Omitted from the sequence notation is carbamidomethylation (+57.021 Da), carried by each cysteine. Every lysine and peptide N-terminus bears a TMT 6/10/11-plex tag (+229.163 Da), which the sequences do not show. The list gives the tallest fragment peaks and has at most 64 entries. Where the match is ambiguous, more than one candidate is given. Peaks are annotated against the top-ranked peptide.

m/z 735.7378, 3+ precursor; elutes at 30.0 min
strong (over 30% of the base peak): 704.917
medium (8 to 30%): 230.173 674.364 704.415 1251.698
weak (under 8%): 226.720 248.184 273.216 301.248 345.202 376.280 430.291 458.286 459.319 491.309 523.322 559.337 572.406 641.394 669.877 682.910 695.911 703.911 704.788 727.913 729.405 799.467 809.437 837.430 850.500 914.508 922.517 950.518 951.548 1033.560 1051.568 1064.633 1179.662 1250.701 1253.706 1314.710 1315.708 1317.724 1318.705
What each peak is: {"376.280": "y(1)", "491.309": "y(2)", "641.394": "b(4)", "914.508": "b(6)", "230.173": "whole tag"}
Interpretation: NPSLICAPVM(+15.99)ADSIDK
Reliability: good
Next best: none in contention
PTMs: oxidation on M10 | Elemental formula: C89[13C]8H163N21[15N]2O30S2 | Precursor mass error: +14.9 ppm | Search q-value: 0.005 | Measured neutral mass: 2204.192 Da | Residues whose order the peaks leave open: N1-L4, I5-C6, A7-I14

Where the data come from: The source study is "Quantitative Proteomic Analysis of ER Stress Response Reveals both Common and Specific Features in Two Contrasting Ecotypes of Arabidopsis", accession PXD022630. Sample source (organism): Arabidopsis thaliana. Experimental condition: material: whole seedlings. Proteins were cut into peptides with trypsin. Note that the data were acquired on Q Exactive with HCD fragmentation.